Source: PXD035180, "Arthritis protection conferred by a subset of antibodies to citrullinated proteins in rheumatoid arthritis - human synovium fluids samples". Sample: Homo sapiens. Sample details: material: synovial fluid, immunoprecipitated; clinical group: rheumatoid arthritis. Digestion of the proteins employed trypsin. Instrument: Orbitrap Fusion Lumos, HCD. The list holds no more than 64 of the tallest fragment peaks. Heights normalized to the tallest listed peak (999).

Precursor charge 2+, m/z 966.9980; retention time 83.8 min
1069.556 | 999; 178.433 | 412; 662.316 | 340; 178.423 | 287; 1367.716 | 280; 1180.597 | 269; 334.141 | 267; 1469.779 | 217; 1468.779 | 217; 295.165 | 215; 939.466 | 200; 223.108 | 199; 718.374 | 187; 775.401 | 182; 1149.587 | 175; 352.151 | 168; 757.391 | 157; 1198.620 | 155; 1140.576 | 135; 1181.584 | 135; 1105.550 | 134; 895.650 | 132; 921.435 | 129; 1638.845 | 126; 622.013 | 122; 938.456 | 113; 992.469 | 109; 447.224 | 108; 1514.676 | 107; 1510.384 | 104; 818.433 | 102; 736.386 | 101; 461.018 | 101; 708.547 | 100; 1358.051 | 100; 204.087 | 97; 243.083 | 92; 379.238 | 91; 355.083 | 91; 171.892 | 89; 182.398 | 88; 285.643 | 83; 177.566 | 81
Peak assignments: 295.165 (y2 +YL), 1069.556 (y9), 1367.716 (y12 +GLQ), 1468.779 (y13 +T), 352.151 (b3 +SYT), 736.386 (b7), 1638.845 (b15), 1180.597 (y10-17), 334.141 (b3-18), 447.224 (b4-18), 718.374 (b7-18), 223.108 (a2), 662.316 (int PGTDYK), 1469.779 (y13 13C)
Peptide candidates:
  SYTITGLQPGTDYKIYL (prob. 90%)
Modified residues: none | Theoretical neutral mass: 1931.9880 Da | Error: -3.4 ppm | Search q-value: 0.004 | Protein's organism: Homo sapiens | Precursor neutral mass: 1931.981 Da | Specificity: one end was not made by the enzyme